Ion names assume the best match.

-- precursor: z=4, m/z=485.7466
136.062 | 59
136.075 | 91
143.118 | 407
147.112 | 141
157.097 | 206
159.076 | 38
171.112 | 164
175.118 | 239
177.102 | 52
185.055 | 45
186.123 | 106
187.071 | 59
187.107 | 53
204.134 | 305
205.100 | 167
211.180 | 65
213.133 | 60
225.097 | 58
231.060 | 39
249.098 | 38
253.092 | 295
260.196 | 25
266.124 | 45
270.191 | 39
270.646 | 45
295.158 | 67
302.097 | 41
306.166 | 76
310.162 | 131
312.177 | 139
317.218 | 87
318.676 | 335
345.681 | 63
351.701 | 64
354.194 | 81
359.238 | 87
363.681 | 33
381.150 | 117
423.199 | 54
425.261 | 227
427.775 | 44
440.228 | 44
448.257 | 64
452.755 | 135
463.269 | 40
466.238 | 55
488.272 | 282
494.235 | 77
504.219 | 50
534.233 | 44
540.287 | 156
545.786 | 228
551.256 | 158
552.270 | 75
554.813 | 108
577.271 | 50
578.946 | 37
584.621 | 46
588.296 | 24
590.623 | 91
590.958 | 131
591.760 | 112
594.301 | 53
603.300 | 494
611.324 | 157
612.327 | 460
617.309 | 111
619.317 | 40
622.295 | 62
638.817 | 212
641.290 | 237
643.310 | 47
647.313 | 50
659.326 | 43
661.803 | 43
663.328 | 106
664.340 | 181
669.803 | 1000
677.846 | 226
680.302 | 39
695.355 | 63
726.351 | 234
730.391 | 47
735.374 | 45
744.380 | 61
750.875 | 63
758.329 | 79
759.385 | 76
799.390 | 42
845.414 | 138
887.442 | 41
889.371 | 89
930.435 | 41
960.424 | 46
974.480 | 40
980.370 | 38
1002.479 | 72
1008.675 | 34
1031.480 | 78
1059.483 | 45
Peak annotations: y1 = 147.112, y2 = 204.134, y3 = 317.218, y4 = 448.257, y8 2+ = 452.755, y9 2+ = 488.272, y10 2+ = 545.786, y11 2+ = 603.300, y12 2+ = 638.817, y13 2+ = 695.355, y14 2+ = 759.385, y16 3+ = 590.623, b2 = 171.112, b4 = 423.199, b5 = 551.256, b6 = 664.340, b7 = 735.374, y2-H2O = 186.123, y2-NH3 = 187.107, y14-NH3 2+ = 750.875, b5-NH3 = 534.233, b6-NH3 = 647.313, a2 = 143.118, int ADD = 302.097, int DHQ = 381.150, int LDHQ = 494.235, y16 3+ M+1 = 590.958
First choice: GLDHQLADDAARTQMLGK (confident, 99%)
Mods: none; Formula: C80H134N26O28S; Calculated mass: 1938.9582 Da; Source protein: Acylamino-acid-releasing enzyme (CCNA_03355, A0A0H3CC42); Precursor neutral mass: 1938.957 Da; Order not fixed by the main ion series: G1-L2, D3-H4, A11-Q14
Likely also present: TMDRLLDADLHR/3 at m/z 485.92, with y1 = 175.118, y2 = 312.177, y3 = 425.261, b4 = 504.219, y4 = 540.287, y5 = 611.324, b5 = 617.309, y6 = 726.351, b6 = 730.391, b7 = 845.414, b9 = 1031.480

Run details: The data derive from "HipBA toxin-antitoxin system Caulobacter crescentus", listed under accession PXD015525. The sample under study is from Caulobacter vibrioides NA1000. Conditions of this sample: strain: NA1000; material: cells; genotype: wild type; time: exponential phase; medium: PYE; extract: SCX fraction, IMAC phosphopeptide enrichment. Digestion protease: trypsin. Data were collected with HCD fragmentation on Q Exactive.